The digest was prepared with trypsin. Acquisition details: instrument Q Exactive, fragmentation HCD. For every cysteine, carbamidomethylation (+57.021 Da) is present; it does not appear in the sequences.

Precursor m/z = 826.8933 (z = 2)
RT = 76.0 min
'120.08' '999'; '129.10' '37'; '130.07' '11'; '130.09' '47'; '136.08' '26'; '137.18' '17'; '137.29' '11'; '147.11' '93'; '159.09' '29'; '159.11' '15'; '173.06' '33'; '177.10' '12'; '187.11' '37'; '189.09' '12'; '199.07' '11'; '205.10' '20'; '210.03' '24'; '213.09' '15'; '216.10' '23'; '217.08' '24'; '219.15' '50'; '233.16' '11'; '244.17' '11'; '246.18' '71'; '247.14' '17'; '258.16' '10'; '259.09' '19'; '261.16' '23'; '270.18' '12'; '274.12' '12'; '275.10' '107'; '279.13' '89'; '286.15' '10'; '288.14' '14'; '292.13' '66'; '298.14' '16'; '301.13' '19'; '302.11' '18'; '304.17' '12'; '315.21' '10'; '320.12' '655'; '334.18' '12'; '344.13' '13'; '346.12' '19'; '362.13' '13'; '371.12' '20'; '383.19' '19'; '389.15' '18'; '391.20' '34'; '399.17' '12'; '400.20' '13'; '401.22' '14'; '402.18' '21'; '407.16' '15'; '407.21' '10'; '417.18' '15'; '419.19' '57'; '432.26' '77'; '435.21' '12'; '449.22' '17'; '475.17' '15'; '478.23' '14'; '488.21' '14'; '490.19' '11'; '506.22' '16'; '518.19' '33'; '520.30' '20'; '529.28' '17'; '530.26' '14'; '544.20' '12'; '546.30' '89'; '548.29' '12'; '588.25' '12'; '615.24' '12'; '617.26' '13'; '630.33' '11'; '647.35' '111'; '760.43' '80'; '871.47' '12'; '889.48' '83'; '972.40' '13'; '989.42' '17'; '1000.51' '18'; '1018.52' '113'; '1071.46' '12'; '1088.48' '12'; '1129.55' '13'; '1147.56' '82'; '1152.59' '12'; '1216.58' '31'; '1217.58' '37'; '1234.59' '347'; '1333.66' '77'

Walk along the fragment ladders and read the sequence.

The neutral mass is 1651.772 Da for the 2+ precursor at m/z 826.8933.

The y series goes from the C-terminus, and its starting value is water plus a proton (19.018):
y1 147.11: +128.09 = K
y2 246.18: +99.07 = V
y3 432.26: +186.08 = W
y4 546.30: +114.04 = N
y5 647.35: +101.05 = T
y6 760.43: +113.08 = L/I
y7 889.48: +129.05 = E
y8 1018.52: +129.04 = E
y9 1147.56: +129.04 = E
y10 1234.59: +87.03 = S
y11 1333.66: +99.07 = V
MH+ - last y ion: 319.12 = a stretch that the mass alone does not identify

b series, read from the N-terminus, starting from a proton (1.007):
b2 173.06: +172.05 = a gap (could be D + G, in either order)
b3 320.12: +147.06 = F
b4 419.19: +99.07 = V
b5 506.22: +87.03 = S

Result: <gap 172.05>FVSEEELTNWVK, incomplete where a mass is shown. Read L as L or I.

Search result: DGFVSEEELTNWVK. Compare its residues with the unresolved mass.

DG accounts for the 172.05 gap (calc. 172.048).
The whole peptide comes to 1651.773 Da, against 1651.772 measured.

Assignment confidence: almost certain, 99%
Labelled peaks: 120.08 (imm. F), 320.12 (b3), 1234.59 (y10), 1018.52 (y8), 647.35 (y5), 147.11 (y1), 546.30 (y4), 889.48 (y7), 1147.56 (y9), 760.43 (y6), 432.26 (y3), 1333.66 (y11), 246.18 (y2), 292.13 (a3), 419.19 (b4), 219.15 (int FV-28), 130.09 (y1-17), 129.10 (y1-18), 1217.58 (y10-18+i), 187.11 (int VS), 391.20 (a4), 173.06 (b2), 1216.58 (y10-18), 159.09 (imm. W), 217.08 (int SE), 216.10 (int TN), 402.18 (int TNW), 205.10 (int GF), 259.09 (int EE), 346.12 (int SEE), 301.13 (int NW), 1000.51 (y8-18), 302.11 (b3-18), 529.28 (y4-17), 247.14 (int FV), 506.22 (b5), 475.17 (int SEEE), 159.11 (int VS-28), 488.21 (b5-18), 478.23 (a5), 400.20 (int NWV), 617.26 (b6-18), 1129.55 (y9-18), 304.17 (int GFV), 871.47 (y7-18), 177.10 (int GF-28), 334.18 (int FVS), 189.09 (int SE-28), 199.07 (int SE-18), 630.33 (y5-17), 286.15 (int WV), 258.16 (int WV-28)